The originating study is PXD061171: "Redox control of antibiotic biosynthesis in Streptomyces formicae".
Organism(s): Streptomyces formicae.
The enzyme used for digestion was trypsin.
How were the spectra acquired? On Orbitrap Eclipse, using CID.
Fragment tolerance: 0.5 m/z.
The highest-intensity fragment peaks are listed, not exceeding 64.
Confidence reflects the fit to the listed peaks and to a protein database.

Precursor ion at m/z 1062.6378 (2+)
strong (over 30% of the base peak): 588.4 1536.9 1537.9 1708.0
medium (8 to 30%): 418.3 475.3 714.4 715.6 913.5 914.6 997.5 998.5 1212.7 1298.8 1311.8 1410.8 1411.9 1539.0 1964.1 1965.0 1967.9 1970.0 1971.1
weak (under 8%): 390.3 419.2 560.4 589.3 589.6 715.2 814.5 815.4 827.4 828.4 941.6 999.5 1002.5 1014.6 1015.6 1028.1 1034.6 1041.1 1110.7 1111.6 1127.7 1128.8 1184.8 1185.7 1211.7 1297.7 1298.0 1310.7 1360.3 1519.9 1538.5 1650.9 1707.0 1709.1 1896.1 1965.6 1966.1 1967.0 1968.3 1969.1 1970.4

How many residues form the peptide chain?
19 residues long.

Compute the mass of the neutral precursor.
That works out to 2123.261 Da: (m/z − 1.00728) × 2.

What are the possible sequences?
[TMTpro]-IGLPEVTLGLLPAGGGVTR
Reliability: 99%
Not ruled out: none

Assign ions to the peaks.
a1 at 390.3; b1 at 418.3; b1 13C at 419.2; b2 at 475.3; a3 at 560.4; b3 at 588.4; b3 13C at 589.3; y8 at 714.4; y8 13C at 715.2; b5 at 814.5; y9 at 827.4; y9 13C at 828.4; b6 at 913.5; y11 at 997.5; b7 at 1014.6; y12 at 1110.7; b8 at 1127.7; b8 13C at 1128.8; b9 at 1184.8; b9 13C at 1185.7; y13 at 1211.7; b10 at 1297.7; y14 at 1310.7; b11 at 1410.8; y16-NH3 at 1519.9; y16 at 1536.9; y18 at 1707.0

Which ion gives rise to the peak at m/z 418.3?
m/z 418.3 is labelled b1, which refers to the first residue (I), charge 1+.